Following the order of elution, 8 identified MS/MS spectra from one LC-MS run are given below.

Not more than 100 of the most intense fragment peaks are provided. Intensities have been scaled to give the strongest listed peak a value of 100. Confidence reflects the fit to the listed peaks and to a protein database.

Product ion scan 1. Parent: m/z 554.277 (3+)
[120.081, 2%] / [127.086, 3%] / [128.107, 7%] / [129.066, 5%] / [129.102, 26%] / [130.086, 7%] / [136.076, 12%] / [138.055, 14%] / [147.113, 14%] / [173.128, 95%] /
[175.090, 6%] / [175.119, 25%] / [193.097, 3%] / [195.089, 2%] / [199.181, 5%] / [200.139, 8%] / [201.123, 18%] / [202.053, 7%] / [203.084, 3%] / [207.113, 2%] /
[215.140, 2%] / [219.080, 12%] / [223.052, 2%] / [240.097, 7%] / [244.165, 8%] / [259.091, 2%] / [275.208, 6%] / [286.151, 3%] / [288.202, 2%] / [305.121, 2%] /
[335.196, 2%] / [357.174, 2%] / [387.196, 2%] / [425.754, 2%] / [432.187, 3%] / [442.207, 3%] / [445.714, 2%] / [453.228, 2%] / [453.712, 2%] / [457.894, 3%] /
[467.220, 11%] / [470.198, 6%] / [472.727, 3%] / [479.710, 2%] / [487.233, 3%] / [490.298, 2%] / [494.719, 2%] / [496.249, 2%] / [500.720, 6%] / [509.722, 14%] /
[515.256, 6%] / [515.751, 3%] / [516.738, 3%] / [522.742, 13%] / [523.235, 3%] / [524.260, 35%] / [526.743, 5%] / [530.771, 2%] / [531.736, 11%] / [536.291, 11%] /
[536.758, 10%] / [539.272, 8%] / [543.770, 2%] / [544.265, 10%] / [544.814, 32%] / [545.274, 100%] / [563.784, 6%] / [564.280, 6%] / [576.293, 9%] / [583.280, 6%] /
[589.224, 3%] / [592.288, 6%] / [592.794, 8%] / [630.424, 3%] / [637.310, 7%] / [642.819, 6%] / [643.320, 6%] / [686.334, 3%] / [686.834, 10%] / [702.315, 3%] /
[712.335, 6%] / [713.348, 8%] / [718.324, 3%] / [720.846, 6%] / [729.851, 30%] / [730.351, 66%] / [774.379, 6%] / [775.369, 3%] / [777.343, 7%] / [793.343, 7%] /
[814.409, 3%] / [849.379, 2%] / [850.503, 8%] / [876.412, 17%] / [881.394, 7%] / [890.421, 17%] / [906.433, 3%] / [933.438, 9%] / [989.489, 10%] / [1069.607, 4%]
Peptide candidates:
  SISSTGHLYHC[+57.0215]QIR isolated at M+2 (high, 99%)
PTMs: carbamidomethylation on C11
Observed mass: 1659.809 Da (M+2 peak)
Matched peaks: 136.076 is imm. Y, 173.128 is a2, 175.119 is y1, 201.123 is b2, 288.202 is y2, 357.174 is y5 2+, 457.894 is y11 3+, 515.256 is b6-H2O, 563.784 is y8 2+, 576.293 is y4, 592.288 is y9 2+, 592.794 is y9 2+ 13C, 642.819 is y10 2+, 643.320 is y10 2+ 13C, 686.334 is y11 2+, 686.834 is y11 2+ 13C, 713.348 is y5, 720.846 is y12-H2O 2+, 729.851 is y12 2+, 730.351 is y12 2+ 13C, 876.412 is y6, 989.489 is y7

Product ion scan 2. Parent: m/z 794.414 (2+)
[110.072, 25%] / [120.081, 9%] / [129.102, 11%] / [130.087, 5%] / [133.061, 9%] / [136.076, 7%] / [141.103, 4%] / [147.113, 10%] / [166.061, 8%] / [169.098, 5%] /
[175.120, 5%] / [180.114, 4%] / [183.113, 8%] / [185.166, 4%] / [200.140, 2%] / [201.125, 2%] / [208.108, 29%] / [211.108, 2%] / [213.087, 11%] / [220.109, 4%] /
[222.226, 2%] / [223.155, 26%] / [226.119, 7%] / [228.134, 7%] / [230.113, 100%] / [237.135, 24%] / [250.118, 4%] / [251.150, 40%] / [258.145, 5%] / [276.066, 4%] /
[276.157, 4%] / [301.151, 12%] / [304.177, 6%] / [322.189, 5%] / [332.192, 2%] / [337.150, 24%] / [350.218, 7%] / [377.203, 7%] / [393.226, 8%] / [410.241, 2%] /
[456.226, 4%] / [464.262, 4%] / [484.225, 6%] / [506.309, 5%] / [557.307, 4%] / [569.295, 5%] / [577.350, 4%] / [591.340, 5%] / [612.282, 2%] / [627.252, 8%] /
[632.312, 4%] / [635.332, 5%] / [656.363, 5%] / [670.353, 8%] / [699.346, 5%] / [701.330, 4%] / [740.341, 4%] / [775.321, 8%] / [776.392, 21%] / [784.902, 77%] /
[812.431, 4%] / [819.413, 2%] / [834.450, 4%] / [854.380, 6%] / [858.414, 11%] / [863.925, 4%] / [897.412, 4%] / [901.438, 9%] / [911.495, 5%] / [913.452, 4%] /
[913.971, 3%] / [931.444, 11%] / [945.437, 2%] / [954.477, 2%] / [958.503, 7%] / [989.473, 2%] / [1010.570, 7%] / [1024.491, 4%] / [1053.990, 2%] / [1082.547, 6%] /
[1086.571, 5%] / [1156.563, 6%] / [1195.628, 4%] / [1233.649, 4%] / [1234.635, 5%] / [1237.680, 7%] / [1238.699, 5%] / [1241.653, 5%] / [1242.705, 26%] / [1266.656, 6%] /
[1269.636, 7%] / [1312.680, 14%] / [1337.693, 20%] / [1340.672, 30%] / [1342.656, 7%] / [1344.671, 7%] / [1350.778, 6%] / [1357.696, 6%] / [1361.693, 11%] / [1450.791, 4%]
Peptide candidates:
  QPQFQYRPQLAPN isolated at M+1 (fairly high, 90%)
PTMs: none
Observed mass: 1586.813 Da (M+1 peak)
Matched peaks: 120.081 is imm. F, 133.061 is y1, 136.076 is imm. Y, 141.103 is internal-AP-CO, 169.098 is internal-AP, 208.108 is b2-H2O, 213.087 is y2-NH3, 226.119 is b2, 230.113 is y2, 301.151 is y3, 337.150 is b3-NH3, 410.241 is internal-PQLA, 484.225 is b4-NH3, 612.282 is b5-NH3, 670.353 is b11-H2O 2+, 784.902 is precursor-H2O 2+, 931.444 is b7-NH3, 958.503 is y8, 1086.571 is y9, 1156.563 is b9-NH3, 1233.649 is y10, 1269.636 is b10-NH3, 1340.672 is b11-NH3, 1344.671 is y11-NH3, 1357.696 is b11, 1361.693 is y11

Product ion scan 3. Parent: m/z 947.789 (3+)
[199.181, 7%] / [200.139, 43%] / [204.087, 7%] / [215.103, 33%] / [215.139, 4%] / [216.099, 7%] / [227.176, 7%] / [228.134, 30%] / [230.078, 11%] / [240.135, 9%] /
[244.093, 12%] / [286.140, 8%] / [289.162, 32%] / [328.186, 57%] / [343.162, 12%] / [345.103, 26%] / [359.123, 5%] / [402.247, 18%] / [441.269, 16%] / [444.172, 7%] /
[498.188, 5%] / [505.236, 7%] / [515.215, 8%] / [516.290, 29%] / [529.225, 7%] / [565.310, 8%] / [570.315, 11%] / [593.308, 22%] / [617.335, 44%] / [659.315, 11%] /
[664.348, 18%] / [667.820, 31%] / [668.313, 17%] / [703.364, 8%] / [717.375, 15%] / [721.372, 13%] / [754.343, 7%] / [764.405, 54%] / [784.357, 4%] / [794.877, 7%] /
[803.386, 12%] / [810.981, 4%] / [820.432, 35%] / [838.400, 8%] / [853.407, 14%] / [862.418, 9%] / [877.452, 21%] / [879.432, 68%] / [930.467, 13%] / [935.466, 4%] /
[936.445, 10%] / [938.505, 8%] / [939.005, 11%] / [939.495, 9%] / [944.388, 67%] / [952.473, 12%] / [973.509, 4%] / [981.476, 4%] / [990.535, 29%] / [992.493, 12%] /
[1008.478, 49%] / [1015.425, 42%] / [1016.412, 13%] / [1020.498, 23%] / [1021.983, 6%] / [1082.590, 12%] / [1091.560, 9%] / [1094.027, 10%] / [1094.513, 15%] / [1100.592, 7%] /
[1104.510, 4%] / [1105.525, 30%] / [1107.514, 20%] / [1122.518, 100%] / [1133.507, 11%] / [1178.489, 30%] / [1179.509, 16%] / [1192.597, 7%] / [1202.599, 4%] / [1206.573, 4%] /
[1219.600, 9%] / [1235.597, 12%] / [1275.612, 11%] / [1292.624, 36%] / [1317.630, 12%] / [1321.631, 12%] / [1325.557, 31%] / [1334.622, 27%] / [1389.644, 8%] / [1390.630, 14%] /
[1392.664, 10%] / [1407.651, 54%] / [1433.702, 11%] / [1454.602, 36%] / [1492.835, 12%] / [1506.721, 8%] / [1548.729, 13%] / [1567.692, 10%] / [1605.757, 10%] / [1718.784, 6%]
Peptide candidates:
  NLDLHAGVGIDNDVDGLNEDFTNLNR isolated at M+1 (high, 99%)
PTMs: none
Observed mass: 2840.345 Da (M+1 peak)
Matched peaks: 200.139 is a2, 215.103 is internal-DV, 216.099 is internal-TN, 228.134 is b2, 230.078 is internal-DN, 244.093 is internal-NE, 286.140 is internal-GID, 289.162 is y2, 343.162 is b3, 345.103 is internal-DND, 359.123 is internal-NED, 402.247 is y3, 444.172 is internal-DNDV, 516.290 is y4, 565.310 is a5, 593.308 is b5, 617.335 is y5, 659.315 is b13-NH3 2+, 664.348 is b6, 667.820 is b13 2+, 721.372 is b7, 764.405 is y6, 794.877 is b16-NH3 2+, 803.386 is b16 2+, 820.432 is b8, 862.418 is y7-NH3, 877.452 is b9, 879.432 is y7, 973.509 is b10-NH3, 981.476 is b19 2+, 990.535 is b10, 1008.478 is y8, 1104.510 is y9-H2O, 1122.518 is y9, 1219.600 is b12, 1235.597 is y10, 1275.612 is y11-NH3, 1292.624 is y11, 1334.622 is b13, 1389.644 is y12-H2O, 1390.630 is y12-NH3, 1407.651 is y12, 1433.702 is b14, 1506.721 is y13, 1548.729 is b15, 1605.757 is b16, 1718.784 is y15-NH3

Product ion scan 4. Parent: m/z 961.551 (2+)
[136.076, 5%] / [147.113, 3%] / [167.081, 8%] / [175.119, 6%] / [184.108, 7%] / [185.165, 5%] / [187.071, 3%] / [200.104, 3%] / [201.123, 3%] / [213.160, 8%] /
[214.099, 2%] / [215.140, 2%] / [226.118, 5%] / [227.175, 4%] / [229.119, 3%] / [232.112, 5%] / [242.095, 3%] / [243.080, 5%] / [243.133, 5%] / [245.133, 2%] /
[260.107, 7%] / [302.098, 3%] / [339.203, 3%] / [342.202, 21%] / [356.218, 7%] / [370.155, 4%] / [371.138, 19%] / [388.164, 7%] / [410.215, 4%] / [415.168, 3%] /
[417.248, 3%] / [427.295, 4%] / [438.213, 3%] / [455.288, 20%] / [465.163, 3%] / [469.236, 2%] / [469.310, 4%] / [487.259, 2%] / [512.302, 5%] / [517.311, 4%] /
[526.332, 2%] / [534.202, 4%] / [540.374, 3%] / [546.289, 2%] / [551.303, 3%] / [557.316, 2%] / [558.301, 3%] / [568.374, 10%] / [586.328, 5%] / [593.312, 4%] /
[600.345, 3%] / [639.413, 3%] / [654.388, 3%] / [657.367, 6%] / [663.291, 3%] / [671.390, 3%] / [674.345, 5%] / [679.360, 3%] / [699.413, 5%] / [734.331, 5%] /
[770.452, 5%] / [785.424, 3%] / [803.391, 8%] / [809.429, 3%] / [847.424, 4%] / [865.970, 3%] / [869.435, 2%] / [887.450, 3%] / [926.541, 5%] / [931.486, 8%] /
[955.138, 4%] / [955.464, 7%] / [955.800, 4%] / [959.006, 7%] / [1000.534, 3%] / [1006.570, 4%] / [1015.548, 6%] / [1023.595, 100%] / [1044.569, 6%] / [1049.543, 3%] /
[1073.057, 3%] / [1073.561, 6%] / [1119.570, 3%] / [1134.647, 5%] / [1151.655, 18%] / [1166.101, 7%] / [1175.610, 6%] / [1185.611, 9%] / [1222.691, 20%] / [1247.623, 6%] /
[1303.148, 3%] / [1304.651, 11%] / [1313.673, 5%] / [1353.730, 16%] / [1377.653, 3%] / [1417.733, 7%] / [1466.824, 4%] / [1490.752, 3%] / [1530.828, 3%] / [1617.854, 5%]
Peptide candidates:
  LVELLMAQPPNVVSAALR isolated at M+1 (high, 99%)
PTMs: none
Observed mass: 1921.087 Da (M+1 peak)
Matched peaks: 175.119 is y1, 185.165 is a2, 200.104 is internal-AQ, 201.123 is internal-VE-CO, 213.160 is b2, 215.140 is internal-EL-CO, 226.118 is internal-QP, 227.175 is internal-LL, 229.119 is internal-VE, 243.133 is internal-EL, 245.133 is internal-LM, 342.202 is b3, 356.218 is internal-ELL, 427.295 is a4, 455.288 is b4, 487.259 is internal-ELLM, 512.302 is y10 2+, 517.311 is y5, 540.374 is a5, 568.374 is b5, 699.413 is b6, 770.452 is b7, 926.541 is y9, 1006.570 is y10-NH3, 1023.595 is y10, 1151.655 is y11, 1222.691 is y12, 1353.730 is y13, 1466.824 is y14

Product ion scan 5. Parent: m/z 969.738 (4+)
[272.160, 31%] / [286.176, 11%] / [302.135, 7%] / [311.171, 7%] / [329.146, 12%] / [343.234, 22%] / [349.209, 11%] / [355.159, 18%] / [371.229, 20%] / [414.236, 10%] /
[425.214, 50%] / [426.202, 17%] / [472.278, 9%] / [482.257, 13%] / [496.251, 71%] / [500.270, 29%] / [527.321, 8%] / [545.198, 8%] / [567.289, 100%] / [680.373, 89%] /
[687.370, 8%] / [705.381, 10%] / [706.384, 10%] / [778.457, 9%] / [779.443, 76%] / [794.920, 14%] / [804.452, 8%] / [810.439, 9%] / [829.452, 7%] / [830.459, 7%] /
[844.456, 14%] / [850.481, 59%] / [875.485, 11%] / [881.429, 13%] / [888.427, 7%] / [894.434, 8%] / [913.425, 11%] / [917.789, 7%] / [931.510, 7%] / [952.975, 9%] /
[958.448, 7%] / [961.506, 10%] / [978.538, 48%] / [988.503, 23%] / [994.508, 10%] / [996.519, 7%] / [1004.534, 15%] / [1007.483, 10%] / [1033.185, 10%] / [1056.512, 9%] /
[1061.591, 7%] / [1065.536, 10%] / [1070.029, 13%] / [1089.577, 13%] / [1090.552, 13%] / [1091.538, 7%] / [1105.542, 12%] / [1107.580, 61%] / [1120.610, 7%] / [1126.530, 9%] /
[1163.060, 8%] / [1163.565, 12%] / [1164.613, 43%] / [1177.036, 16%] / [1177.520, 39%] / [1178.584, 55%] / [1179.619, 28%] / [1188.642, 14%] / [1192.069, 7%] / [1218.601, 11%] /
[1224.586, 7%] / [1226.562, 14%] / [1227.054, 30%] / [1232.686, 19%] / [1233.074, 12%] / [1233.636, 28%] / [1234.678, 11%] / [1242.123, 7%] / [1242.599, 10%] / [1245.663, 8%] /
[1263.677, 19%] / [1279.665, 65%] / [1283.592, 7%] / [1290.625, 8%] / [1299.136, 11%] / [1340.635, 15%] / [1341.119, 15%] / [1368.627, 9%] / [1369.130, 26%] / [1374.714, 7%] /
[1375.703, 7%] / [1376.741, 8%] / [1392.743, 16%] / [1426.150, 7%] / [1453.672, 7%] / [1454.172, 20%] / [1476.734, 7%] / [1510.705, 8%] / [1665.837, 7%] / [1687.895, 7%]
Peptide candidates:
  TLGVEPNVIVGHSVGEVGC[+57.0215]AYADGTLTAEQAVLAAYSR isolated at M+1 (high, 99%)
PTMs: carbamidomethylation on C19
Observed mass: 3874.923 Da (M+1 peak)
Matched peaks: 272.160 is b3, 286.176 is internal-LTA, 302.135 is internal-TAE, 311.171 is internal-PNV, 329.146 is internal-AEQ, 343.234 is a4, 371.229 is b4, 425.214 is y3, 472.278 is a5, 482.257 is b5-H2O, 496.251 is y4, 500.270 is b5, 567.289 is y5, 680.373 is y6, 779.443 is y7, 794.920 is b16 2+, 810.439 is b8, 844.456 is b17 2+, 850.481 is y8, 952.975 is b19 2+, 961.506 is y9-NH3, 978.538 is y9, 988.503 is b20 2+, 1061.591 is b11-H2O, 1070.029 is b21 2+, 1089.577 is y10-H2O, 1090.552 is y10-NH3, 1105.542 is b22 2+, 1107.580 is y10, 1163.060 is b23 2+, 1163.565 is b23 2+ 13C, 1279.665 is y12, 1340.635 is b27-NH3 2+, 1392.743 is y13, 1665.837 is y16, 1687.895 is b17

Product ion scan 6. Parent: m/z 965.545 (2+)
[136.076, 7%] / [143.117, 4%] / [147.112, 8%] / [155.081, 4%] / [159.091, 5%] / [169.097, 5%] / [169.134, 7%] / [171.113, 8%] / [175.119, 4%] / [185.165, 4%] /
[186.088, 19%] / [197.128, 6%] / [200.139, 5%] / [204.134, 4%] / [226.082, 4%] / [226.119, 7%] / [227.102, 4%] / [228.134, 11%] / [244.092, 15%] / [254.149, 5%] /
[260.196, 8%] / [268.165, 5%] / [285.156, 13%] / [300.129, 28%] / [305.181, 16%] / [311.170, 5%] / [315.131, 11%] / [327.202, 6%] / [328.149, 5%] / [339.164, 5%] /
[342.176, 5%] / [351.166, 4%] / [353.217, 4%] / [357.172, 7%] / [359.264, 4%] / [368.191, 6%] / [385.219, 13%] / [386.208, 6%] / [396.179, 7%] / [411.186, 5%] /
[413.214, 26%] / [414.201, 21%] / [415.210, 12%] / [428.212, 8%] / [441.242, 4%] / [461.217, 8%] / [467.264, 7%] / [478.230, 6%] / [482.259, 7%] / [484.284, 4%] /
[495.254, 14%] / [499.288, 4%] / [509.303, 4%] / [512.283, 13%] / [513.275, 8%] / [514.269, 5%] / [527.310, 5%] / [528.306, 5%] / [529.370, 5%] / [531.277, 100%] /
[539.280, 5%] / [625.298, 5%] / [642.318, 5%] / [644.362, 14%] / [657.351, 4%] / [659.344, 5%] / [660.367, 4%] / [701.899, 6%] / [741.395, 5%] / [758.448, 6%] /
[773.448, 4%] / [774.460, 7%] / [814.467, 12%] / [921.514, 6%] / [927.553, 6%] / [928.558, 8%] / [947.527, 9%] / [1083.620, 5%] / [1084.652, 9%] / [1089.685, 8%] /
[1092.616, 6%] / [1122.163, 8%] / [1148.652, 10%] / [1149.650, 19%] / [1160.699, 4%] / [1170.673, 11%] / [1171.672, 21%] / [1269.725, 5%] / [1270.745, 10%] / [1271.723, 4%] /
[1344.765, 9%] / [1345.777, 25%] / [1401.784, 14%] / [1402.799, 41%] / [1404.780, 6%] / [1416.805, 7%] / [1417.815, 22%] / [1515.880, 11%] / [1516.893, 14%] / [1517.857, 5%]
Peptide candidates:
  VANELGPVGGIFNMGLVLK isolated at M+2 (fairly high, 90%)
PTMs: none
Observed mass: 1929.075 Da (M+2 peak)
Matched peaks: 143.117 is a2, 147.112 is y1, 171.113 is b2, 260.196 is y2, 285.156 is b3, 359.264 is y3, 414.201 is b4, 529.370 is y5, 774.460 is y7, 921.514 is y8, 1148.652 is y11, 1149.650 is y11 13C, 1344.765 is y13, 1345.777 is y13 13C, 1401.784 is y14, 1402.799 is y14 13C

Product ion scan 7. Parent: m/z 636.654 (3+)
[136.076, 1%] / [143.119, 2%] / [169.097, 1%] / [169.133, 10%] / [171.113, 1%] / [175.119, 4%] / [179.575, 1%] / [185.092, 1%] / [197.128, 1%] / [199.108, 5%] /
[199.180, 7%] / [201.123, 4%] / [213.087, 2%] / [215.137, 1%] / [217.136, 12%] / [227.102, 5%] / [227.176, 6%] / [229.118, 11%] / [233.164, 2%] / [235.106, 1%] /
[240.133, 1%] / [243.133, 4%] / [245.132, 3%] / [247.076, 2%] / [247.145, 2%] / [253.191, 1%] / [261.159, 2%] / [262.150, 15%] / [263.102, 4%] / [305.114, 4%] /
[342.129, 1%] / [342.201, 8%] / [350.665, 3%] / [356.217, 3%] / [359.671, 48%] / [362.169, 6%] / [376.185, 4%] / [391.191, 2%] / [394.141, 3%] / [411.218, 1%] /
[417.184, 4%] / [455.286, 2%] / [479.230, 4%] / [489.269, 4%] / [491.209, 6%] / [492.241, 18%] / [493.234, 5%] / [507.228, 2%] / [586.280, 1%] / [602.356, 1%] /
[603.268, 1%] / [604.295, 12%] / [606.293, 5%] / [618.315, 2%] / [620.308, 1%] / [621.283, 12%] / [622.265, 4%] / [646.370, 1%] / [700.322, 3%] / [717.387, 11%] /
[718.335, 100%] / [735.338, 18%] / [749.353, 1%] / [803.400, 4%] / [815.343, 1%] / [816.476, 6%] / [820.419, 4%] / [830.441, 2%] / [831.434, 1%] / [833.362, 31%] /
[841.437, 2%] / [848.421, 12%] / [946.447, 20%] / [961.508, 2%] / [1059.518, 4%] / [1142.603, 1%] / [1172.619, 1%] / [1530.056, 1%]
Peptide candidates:
  LMDFVELILDPETESR isolated at M+1 (high, 99%)
PTMs: none
Observed mass: 1906.940 Da (M+1 peak)
Matched peaks: 175.119 is y1, 185.092 is internal-DP-CO, 199.108 is internal-PE-CO, 199.180 is internal-LI-CO, 201.123 is internal-VE-CO, 213.087 is internal-DP, 215.137 is internal-EL-CO, 217.136 is a2, 227.102 is internal-PE, 227.176 is internal-LI, 229.118 is internal-VE, 235.106 is internal-DF-CO, 243.133 is internal-EL, 245.132 is b2, 247.076 is internal-MD, 247.145 is internal-FV, 262.150 is y2, 263.102 is internal-DF, 342.129 is internal-DPE, 342.201 is internal-VEL, 350.665 is y6-H2O 2+, 356.217 is internal-ELI, 359.671 is y6 2+, 362.169 is internal-DFV, 376.185 is internal-FVE, 391.191 is y3, 394.141 is internal-MDF, 417.184 is y7 2+, 455.286 is internal-VELI, 479.230 is a4, 489.269 is internal-FVEL, 492.241 is y4, 507.228 is b4, 603.268 is y5-H2O, 606.293 is b5, 621.283 is y5, 700.322 is y6-H2O, 718.335 is y6, 735.338 is b6, 833.362 is y7, 848.421 is b7, 946.447 is y8, 961.508 is b8, 1172.619 is y10

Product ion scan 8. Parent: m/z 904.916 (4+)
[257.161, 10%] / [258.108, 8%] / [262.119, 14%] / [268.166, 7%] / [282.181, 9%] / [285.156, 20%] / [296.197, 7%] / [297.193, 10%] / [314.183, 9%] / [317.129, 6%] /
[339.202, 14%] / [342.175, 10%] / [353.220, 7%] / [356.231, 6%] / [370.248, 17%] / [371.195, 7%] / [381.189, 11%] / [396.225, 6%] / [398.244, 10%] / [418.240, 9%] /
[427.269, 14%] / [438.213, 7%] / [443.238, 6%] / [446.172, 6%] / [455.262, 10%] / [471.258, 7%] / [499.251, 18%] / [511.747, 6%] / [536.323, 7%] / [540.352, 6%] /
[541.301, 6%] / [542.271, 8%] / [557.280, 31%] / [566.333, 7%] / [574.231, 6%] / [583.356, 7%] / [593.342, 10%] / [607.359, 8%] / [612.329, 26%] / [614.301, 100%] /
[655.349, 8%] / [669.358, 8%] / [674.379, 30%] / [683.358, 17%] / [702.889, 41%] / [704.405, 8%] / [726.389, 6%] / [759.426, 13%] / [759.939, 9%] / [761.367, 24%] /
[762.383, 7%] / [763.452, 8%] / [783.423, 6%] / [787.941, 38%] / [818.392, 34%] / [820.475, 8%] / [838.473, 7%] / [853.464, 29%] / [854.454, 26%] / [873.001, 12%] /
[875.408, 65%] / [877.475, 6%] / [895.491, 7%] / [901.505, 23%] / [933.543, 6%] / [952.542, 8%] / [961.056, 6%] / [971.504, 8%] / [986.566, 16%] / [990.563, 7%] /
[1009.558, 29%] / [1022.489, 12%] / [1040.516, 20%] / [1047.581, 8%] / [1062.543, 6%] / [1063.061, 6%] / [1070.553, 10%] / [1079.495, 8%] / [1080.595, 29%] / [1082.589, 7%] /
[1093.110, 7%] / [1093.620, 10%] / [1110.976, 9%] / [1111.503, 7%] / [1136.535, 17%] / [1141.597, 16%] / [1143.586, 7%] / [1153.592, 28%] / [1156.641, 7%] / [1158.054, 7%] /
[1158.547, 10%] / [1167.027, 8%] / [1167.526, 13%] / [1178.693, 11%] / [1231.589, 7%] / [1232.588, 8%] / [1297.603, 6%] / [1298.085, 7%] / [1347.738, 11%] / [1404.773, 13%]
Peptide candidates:
  GMQEGASDGFGGEDLLSHLFGGGLFGGFGGFGGGGGGPR isolated at M+1 (fairly high, 90%)
PTMs: none
Observed mass: 3615.635 Da (M+1 peak)
Matched peaks: 258.108 is internal-EGA, 262.119 is internal-GFG, 285.156 is internal-GGGL, 317.129 is b3, 381.189 is y9 2+, 438.213 is y11 2+, 443.238 is y5, 446.172 is b4, 511.747 is y12 2+, 557.280 is y7, 574.231 is b6, 614.301 is y8, 761.367 is y9, 818.392 is y10, 875.408 is y11, 1022.489 is y12, 1079.495 is y13, 1136.535 is y14, 1167.027 is b24 2+, 1167.526 is b24 2+ 13C, 1297.603 is b27 2+

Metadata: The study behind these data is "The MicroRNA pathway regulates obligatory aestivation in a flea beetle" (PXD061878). Source organism: Psylliodes chrysocephalus. Recorded for this sample: material: whole body, adult females (pool of 4). Proteins were digested with trypsin. Setup: Q Exactive, HCD.